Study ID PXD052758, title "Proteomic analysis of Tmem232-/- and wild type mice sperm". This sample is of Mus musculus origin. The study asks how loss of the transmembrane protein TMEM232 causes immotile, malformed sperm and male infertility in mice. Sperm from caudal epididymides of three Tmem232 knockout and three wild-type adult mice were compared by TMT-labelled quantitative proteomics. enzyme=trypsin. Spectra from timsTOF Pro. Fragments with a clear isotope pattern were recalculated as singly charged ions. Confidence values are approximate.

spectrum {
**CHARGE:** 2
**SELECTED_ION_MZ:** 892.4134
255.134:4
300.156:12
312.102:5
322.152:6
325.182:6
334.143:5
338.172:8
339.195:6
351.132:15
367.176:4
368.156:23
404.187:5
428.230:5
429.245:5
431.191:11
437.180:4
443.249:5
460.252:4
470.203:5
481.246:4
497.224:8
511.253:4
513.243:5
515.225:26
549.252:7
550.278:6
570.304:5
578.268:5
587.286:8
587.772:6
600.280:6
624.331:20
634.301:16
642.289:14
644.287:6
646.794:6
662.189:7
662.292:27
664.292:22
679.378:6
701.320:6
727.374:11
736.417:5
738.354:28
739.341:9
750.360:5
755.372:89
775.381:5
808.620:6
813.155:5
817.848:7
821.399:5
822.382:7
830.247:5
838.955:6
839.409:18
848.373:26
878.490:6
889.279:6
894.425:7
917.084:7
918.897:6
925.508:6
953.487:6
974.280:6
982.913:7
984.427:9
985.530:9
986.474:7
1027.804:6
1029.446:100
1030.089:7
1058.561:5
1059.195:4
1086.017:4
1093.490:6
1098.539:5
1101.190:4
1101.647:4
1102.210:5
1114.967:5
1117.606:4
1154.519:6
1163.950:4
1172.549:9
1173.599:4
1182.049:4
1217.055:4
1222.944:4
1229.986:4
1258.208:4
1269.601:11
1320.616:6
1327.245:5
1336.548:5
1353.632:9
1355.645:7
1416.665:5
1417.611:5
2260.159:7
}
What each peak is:
368.156: y2+ +WY
515.225: y3+ +F
1029.446: y8+
1353.632: y11+ +PNI
300.156: b3+ +GEI
431.191: b4+ +M
642.289: b6+ +PN
755.372: b7+ +I
1269.601: b12+
1416.665: b13+ +F
738.354: b7-NH3+
727.374: a7+
662.292: int(PQMSAF)
Suggested sequence: GEIMPNIPQMSAFWY
Est. probability: 0.85
Not ruled out: none
Mods: none
Intensity explained: 39%
Bond coverage: 6 of 14
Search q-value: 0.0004
Organism: Escherichia coli
Specificity: one end was not made by the enzyme